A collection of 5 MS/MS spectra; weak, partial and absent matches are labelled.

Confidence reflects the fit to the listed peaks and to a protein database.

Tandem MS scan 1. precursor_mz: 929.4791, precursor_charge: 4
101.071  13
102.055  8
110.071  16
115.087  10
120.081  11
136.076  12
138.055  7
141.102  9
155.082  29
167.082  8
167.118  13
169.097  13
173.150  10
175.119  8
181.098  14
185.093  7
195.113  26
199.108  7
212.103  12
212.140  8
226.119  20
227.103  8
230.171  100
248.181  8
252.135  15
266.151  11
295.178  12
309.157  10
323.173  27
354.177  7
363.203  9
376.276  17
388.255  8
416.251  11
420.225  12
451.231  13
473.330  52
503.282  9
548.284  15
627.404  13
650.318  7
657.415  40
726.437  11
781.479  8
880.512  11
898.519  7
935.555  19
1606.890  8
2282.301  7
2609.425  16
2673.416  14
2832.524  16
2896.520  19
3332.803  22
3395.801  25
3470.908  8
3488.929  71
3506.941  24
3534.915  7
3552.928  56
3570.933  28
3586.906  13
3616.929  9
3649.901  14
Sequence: (+229.16)-WSM(+15.99)PELAEVEENK(+229.16)K(+229.16)M(+15.99)SQPGS(+79.97)PSPK(+229.16) (prob. 0.55); (+229.16)-WSM(+15.99)PELAEVEENK(+229.16)K(+229.16)M(+15.99)S(+79.97)QPGSPSPK(+229.16) (prob. 0.35)
The peaks do not settle the modification site.
Neutral mass: 3713.887 Da
Marked peaks (first sequence):
230.17  intact tag
473.33  y2
657.42  y4
376.28  y1
2673.42  b17-CH4SO
101.07  imm. Q
726.44  y5-H3PO4
880.51  y7-H3PO4
416.25  b1
503.28  b2
388.26  a1
102.06  imm. E
650.32  b3

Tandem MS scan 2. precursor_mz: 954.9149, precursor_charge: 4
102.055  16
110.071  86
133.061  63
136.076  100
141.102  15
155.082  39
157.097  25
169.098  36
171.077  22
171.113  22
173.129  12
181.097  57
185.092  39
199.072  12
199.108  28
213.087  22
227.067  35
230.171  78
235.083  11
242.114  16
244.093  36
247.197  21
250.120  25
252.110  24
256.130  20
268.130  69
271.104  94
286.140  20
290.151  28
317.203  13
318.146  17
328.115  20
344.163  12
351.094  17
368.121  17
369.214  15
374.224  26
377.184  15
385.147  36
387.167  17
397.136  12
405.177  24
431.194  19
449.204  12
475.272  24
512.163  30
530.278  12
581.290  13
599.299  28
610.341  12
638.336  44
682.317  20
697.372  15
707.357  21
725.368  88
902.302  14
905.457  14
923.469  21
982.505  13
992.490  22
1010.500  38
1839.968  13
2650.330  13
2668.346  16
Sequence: (+229.16)-GSTYSPTSPGYSPTSPTYSLTSPAISPDDS(+79.97)DEEN (prob. 0.20); (+229.16)-GSTYSPTSPGYSPTSPTYSLTSPAIS(+79.97)PDDSDEEN (prob. 0.10); (+229.16)-GSTYSPTSPGYS(+79.97)PTSPTYSLTSPAISPDDSDEEN (prob. 0.05); (+229.16)-GSTYSPTSPGYSPTS(+79.97)PTYSLTSPAISPDDSDEEN (prob. 0.05)
The peaks do not settle the modification site.
Neutral mass: 3815.630 Da
Marked peaks (first sequence):
136.08  imm. Y
725.37  b5
230.17  intact tag
268.13  internal SPT-H2O
133.06  y1
638.34  b4
1010.50  b8
244.09  y2-H2O
374.22  b2
475.27  b3
405.18  internal SPGY
992.49  b8-H2O
923.47  b7
707.36  b5-H2O
286.14  internal SPT
328.12  internal PDD
256.13  internal SPA
318.15  internal PGY
102.06  imm. E
242.11  internal SPG
369.21  internal SPAI
697.37  a5
905.46  b7-H2O
902.30  y8-H3PO4
982.51  a8
581.29  internal PAISPD
449.20  internal TYSP
610.34  a4

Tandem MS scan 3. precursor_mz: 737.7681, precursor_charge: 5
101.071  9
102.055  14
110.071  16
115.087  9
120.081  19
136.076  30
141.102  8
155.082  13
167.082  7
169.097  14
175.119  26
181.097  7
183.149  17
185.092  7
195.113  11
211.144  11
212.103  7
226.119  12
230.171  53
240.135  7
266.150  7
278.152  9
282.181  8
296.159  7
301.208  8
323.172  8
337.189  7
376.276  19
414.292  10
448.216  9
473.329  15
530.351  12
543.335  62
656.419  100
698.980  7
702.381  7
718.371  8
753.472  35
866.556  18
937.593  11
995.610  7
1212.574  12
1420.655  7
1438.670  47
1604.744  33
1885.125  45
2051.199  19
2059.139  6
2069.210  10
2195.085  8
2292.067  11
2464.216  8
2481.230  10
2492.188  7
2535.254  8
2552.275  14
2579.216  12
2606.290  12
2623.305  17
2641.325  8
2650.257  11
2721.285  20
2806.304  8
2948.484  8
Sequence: (+229.16)-ALELPLAASSIPRPRT(+79.97)PS(+79.97)PESHRSPAEGSER (prob. 0.70); (+229.16)-ALELPLAASS(+79.97)IPRPRTPS(+79.97)PESHRSPAEGSER (prob. 0.15); (+229.16)-ALELPLAAS(+79.97)SIPRPRTPS(+79.97)PESHRSPAEGSER (prob. 0.15)
The peaks do not settle the modification site.
Neutral mass: 3683.804 Da
Marked peaks (first sequence):
656.42  b4
543.34  b3
230.17  intact tag
1438.67  y13
1885.13  b16-H3PO4
753.47  b5
1604.74  y15-H3PO4
175.12  y1
2721.29  y25-H3PO4
866.56  b6
183.15  internal LP-CO
110.07  imm. H
169.10  internal PA
102.06  imm. E
2579.22  y23-H3PO4
1212.57  y11
2650.26  y24-H3PO4
211.14  internal LP
2292.07  y20-H3PO4
937.59  b7
414.29  b2
448.22  y4
141.10  internal PA-CO
282.18  internal PLA
301.21  b1
167.08  internal SP-H2O
185.09  internal SP
2492.19  y22-H3PO4
1420.66  y13-H2O

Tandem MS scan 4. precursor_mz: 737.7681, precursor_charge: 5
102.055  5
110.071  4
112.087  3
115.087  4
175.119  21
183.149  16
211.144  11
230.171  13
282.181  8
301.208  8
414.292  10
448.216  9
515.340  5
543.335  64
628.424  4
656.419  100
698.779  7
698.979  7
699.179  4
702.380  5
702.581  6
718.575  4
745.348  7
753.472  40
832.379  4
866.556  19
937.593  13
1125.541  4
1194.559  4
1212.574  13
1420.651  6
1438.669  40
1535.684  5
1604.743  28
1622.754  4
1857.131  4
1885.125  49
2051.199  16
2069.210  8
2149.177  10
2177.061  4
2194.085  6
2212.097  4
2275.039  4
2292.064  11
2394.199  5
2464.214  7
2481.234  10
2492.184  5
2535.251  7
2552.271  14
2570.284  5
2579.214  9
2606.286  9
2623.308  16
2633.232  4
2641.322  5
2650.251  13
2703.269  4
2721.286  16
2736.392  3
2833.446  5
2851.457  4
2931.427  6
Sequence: (+229.16)-ALELPLAAS(+79.97)SIPRPRTPS(+79.97)PESHRSPAEGSER (prob. 0.35); (+229.16)-ALELPLAASS(+79.97)IPRPRTPS(+79.97)PESHRSPAEGSER (prob. 0.30); (+229.16)-ALELPLAASSIPRPRT(+79.97)PS(+79.97)PESHRSPAEGSER (prob. 0.25); (+229.16)-ALELPLAAS(+79.97)SIPRPRT(+79.97)PSPESHRSPAEGSER (prob. 0.05)
The peaks do not settle the modification site.
Neutral mass: 3683.804 Da
Marked peaks (first sequence):
656.42  b4
543.34  b3
1885.13  b16-H3PO4
1438.67  y13
753.47  b5
1604.74  y15-H3PO4
175.12  y1
866.56  b6
2721.29  y25-H3PO4
183.15  internal LP-CO
230.17  intact tag
937.59  b7
1212.57  y11
2650.25  y24-H3PO4
2292.06  y20-H2O
211.14  internal LP
414.29  b2
2149.18  b18-H3PO4
448.22  y4
2579.21  y23-H3PO4
282.18  internal PLA
301.21  b1
745.35  y7
2931.43  y27-H3PO4
1420.65  y13-H2O
102.06  imm. E
2492.18  y22-H2O
515.34  a3
628.42  a4
2212.10  y20-H3PO4
110.07  imm. H
832.38  y8
1125.54  y10
1194.56  y11-H2O
112.09  imm. R-NH3

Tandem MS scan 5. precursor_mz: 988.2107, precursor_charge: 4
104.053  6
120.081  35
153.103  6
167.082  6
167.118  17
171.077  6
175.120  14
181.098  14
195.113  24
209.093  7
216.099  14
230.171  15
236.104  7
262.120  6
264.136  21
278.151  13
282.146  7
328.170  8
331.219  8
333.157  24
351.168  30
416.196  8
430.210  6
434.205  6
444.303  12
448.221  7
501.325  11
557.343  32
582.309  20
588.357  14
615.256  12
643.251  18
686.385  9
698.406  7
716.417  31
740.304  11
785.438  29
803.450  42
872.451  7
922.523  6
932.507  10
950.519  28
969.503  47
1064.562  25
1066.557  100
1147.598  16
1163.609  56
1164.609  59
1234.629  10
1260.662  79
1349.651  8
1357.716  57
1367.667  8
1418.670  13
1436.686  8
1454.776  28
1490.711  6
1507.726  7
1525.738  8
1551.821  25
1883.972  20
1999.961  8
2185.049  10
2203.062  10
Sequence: (+229.16)-TLGSQSFNTSDSAMLT(+79.97)PPSS(+79.97)PPPPPPPGEEPATLR (prob. 0.65); (+229.16)-TLGSQSFNTSDSAMLT(+79.97)PPS(+79.97)SPPPPPPPGEEPATLR (prob. 0.15); (+229.16)-TLGSQSFNTSDSAMLTPPS(+79.97)S(+79.97)PPPPPPPGEEPATLR (prob. 0.15)
The peaks do not settle the modification site.
Neutral mass: 3948.814 Da
Marked peaks (first sequence):
1066.56  y10
1260.66  y12
1164.61  y11 isotope
1357.72  y13
1163.61  y11
969.50  y9
803.45  b6
120.08  imm. F
557.34  y5
716.42  b5
785.44  b6-H2O
950.52  b7
1454.78  y14
1551.82  y15
1064.56  b8
195.11  internal PP
264.14  internal PPS-H2O
582.31  y11++
643.25  internal PPSS(+79.97)PP
167.12  internal PP-CO
1147.60  b9-H2O
230.17  intact tag
588.36  b4
175.12  y1
216.10  internal SQ
444.30  b2
501.33  b3
932.51  b7-H2O
1234.63  b10-H2O
686.39  y6
1999.96  y19
331.22  b1
1525.74  b13
1367.67  b11
1349.65  b11-H2O
1436.69  b12-H2O
282.15  internal PPS
698.41  b5-H2O
1507.73  b13-H2O
872.45  y8
922.52  a7
262.12  internal FN
104.05  imm. M

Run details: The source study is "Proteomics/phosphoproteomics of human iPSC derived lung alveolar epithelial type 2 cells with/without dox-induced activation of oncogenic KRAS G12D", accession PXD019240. The sample was taken from Homo sapiens. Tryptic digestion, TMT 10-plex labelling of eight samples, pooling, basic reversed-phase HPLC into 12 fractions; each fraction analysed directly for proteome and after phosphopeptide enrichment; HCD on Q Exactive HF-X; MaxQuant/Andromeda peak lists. Proteins were digested with trypsin. Analysis was carried out on Q Exactive HF-X. Multiply charged fragments may be listed at their singly charged m/z, since the data were charge-deconvoluted.